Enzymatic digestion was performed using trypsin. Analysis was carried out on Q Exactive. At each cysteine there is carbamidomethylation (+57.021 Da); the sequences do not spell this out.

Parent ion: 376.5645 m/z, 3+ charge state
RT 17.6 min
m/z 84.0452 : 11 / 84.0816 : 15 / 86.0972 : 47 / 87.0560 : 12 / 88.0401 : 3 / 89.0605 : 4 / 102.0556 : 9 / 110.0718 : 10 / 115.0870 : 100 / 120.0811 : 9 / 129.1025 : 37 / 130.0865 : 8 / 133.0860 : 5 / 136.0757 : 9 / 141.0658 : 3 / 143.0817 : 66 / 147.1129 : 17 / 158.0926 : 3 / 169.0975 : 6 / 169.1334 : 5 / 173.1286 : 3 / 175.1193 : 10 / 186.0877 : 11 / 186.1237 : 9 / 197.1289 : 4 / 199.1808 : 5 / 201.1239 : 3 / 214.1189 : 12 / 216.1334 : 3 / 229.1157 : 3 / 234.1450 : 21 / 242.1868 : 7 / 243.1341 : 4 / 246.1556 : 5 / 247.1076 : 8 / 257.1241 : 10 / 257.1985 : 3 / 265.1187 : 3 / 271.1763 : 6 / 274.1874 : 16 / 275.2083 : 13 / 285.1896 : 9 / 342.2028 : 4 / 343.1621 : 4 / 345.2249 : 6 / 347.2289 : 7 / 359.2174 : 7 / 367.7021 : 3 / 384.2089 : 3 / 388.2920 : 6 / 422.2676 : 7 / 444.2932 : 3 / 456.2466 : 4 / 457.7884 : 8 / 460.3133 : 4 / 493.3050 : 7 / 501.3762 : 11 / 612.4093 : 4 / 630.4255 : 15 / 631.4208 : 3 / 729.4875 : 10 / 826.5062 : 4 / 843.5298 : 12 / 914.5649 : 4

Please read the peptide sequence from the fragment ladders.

From precursor m/z 376.5645 and charge 3+, the neutral mass comes to 1126.672 Da.

Reading from the C-terminal end, the y series starts at water plus a proton (19.018):
y1 147.1129: +128.0951 = K
y2 275.2083: +128.0954 = K
y3 388.2920: +113.0837 = L/I
y4 501.3762: +113.0842 = L/I
y5 630.4255: +129.0493 = E
y6 729.4875: +99.0620 = V
y7 843.5298: +114.0423 = N
y8 914.5649: +71.0351 = A
Gap between the last y ion and the whole peptide (MH+): 213.11 = a mass that would fit G + R, or N + V

The b ladder begins at 1.007 (a proton) and is read from the N-terminus:
b2 143.0817: +142.0744 = a mass that would fit A + A
b3 214.1189: +71.0372 = A

Putting the steps together: [gap 142.0744]AANVELLKK. This is not a full sequence. Leu and Ile weigh the same, so both are written L.

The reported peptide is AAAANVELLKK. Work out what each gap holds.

- AA: calculated 142.074, observed 142.0744
Calculated mass 1126.671 Da; observed 1126.672 Da.

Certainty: near certain, 99%
Fragment matches: Imm-E-H2O at 84.05; Imm-K-NH3 at 84.08; Imm-L/I at 86.10; Imm-N at 87.06; Imm-E at 102.06; a2 at 115.09; y1-H2O at 129.10; y1-NH3 at 130.09; b2 at 143.08; y1 at 147.11; internal AN-CO at 158.09; internal AN at 186.09; a3 at 186.12; b3 at 214.12; internal LK at 242.19; internal EL at 243.13; internal AAN at 257.12; y2-H2O at 257.20; y2 at 275.21; internal VEL at 342.20; internal NVE at 343.16; y3 at 388.29; y7²⁺ at 422.27; internal NVEL at 456.25; y8²⁺ at 457.79; y9²⁺ at 493.31; y4 at 501.38; y5-H2O at 612.41; y5 at 630.43; y6 at 729.49; y7-NH3 at 826.51; y7 at 843.53; y8 at 914.56